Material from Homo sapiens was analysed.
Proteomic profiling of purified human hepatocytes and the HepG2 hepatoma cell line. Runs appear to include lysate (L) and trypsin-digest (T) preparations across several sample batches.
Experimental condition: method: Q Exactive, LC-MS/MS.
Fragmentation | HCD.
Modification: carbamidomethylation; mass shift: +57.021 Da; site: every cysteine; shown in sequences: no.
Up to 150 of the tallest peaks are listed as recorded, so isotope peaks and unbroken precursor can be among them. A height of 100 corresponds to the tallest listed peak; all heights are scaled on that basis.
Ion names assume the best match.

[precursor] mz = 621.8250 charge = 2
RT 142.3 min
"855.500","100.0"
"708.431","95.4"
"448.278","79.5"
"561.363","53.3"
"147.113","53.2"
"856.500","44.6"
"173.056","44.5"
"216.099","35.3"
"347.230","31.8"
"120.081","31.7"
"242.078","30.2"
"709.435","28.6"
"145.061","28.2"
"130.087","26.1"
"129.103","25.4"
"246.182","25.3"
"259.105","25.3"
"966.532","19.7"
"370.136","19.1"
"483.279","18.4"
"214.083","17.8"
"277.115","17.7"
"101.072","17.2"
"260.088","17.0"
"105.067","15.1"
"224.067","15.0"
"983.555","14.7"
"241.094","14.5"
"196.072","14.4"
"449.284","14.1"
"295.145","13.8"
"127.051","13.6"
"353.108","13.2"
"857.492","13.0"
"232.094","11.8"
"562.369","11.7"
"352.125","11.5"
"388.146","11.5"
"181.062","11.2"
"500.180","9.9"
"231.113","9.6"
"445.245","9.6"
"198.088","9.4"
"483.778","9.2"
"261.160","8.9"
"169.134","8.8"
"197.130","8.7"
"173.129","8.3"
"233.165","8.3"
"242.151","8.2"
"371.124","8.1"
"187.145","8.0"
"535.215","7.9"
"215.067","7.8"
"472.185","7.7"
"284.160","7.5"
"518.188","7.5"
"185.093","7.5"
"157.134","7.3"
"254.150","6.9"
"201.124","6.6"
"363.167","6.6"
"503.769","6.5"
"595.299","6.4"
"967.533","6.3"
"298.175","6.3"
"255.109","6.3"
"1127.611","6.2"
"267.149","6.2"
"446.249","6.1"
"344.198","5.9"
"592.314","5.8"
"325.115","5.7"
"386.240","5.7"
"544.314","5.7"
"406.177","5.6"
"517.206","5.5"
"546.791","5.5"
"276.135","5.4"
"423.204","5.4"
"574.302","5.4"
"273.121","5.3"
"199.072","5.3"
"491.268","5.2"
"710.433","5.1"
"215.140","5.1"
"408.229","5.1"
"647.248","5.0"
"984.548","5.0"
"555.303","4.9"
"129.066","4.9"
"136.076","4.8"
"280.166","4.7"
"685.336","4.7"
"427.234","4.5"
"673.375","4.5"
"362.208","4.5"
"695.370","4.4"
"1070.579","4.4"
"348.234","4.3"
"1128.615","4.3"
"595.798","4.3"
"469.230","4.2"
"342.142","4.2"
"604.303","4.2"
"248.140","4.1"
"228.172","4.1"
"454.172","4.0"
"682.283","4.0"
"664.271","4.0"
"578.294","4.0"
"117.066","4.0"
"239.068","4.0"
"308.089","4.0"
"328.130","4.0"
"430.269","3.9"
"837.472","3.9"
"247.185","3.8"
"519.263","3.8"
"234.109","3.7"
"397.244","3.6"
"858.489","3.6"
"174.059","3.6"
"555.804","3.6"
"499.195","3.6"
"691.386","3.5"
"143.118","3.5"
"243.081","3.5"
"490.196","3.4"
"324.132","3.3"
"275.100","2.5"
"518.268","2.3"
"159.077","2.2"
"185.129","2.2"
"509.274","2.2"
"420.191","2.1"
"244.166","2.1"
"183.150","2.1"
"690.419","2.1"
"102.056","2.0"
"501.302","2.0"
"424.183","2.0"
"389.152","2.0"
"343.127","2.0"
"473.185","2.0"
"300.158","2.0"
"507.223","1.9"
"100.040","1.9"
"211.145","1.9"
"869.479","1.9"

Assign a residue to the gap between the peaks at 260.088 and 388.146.
The step is 128.058; glutamine (Q) has residue mass 128.059 and matches it.

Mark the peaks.
147.11 = y1 | 246.18 = y2 | 347.23 = y3 | 448.28 = y4 | 561.36 = y5 | 708.43 = y6 | 855.50 = y7 | 983.56 = y8 | 1127.61 = y10 | 173.06 = b2 | 260.09 = b3 | 388.15 = b4 | 535.22 = b5 | 682.28 = b6 | 129.10 = y1-H2O | 130.09 = y1-NH3 | 228.17 = y2-H2O | 430.27 = y4-H2O | 690.42 = y6-H2O | 966.53 = y8-NH3 | 483.28 = y8-H2O++ | 555.30 = y10-H2O++ | 242.08 = b3-H2O | 370.14 = b4-H2O | 371.12 = b4-NH3 | 517.21 = b5-H2O | 518.19 = b5-NH3 | 664.27 = b6-H2O | 145.06 = a2 | 232.09 = a3 | 507.22 = a5 | 173.13 = internal-TV-CO | 187.15 = internal-IT-CO | 197.13 = internal-IT-H2O | 198.09 = internal-SQ-H2O | 201.12 = internal-TV | 215.14 = internal-IT | 216.10 = internal-SQ | 233.17 = internal-FI-CO | 248.14 = internal-QF-CO | 255.11 = internal-GSQ-H2O | 261.16 = internal-FI | 267.15 = internal-FF-CO | 273.12 = internal-GSQ | 276.14 = internal-QF | 295.15 = internal-FF | 344.20 = internal-FIT-H2O | 362.21 = internal-FIT | 363.17 = internal-SQF | 408.23 = internal-FFI | 420.19 = internal-GSQF | 423.20 = internal-QFF | 509.27 = internal-FFIT | 101.07 = imm Q | 120.08 = imm F | 174.06 = b2 isotope | 243.08 = b3-H2O isotope | 247.19 = y2 isotope | 348.23 = y3 isotope | 389.15 = b4 isotope | 449.28 = y4 isotope | 483.78 = y8-H2O++ isotope | 555.80 = y10-H2O++ isotope | 562.37 = y5 isotope | 709.44 = y6 isotope | 710.43 = y6 2nd isotope | 856.50 = y7 isotope | 967.53 = y8-NH3 isotope | 1128.62 = y10 isotope

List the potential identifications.
N[Deamidated]GSQFFITTVK (secure)

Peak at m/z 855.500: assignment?
For m/z 855.500, the assignment is y7: the last 7 residues (FFITTVK), charge 1+.

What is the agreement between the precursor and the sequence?
The theoretical value, m/z 621.8219, yields a relative error of +5.0 ppm.

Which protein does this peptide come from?
Peptidyl-prolyl cis-trans isomerase B (PPIB, P23284), residues 148 to 158.